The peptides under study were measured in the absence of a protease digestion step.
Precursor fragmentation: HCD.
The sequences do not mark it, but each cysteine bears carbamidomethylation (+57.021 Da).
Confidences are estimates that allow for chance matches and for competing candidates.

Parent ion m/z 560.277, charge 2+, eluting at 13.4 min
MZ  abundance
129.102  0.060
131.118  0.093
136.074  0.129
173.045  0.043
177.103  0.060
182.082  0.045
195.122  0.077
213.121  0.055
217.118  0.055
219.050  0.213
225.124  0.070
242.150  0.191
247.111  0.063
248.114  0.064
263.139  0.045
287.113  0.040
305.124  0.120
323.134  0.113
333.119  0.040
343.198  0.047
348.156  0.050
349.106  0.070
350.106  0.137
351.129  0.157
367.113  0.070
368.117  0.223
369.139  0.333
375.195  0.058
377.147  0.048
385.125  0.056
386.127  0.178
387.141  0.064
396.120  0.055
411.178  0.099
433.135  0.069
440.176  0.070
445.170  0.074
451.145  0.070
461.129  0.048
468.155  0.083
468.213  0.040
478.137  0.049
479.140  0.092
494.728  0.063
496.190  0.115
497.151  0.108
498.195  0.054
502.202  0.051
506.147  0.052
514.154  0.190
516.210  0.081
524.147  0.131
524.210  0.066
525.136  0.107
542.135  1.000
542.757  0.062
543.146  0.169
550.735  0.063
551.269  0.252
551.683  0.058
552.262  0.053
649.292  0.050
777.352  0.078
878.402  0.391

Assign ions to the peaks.
263.139 -> y(2), 649.292 -> y(5), 777.352 -> y(6), 878.402 -> y(7), 242.150 -> b(2), 343.198 -> b(3), 494.728 -> y(8)-H2O^2, 225.124 -> b(2)-NH3, 551.269 -> parent-H2O^2

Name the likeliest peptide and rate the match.
LQTQDDRPF
Posterior probability: 0.99

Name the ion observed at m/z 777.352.
m/z 777.352 is labelled y(6), which refers to the last 6 residues (QDDRPF), charge 1+.

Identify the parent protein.
N-sulphoglucosamine sulphohydrolase (SGSH, P51688), residues 163 to 171.

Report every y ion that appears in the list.
y2, y5, y6 and y7.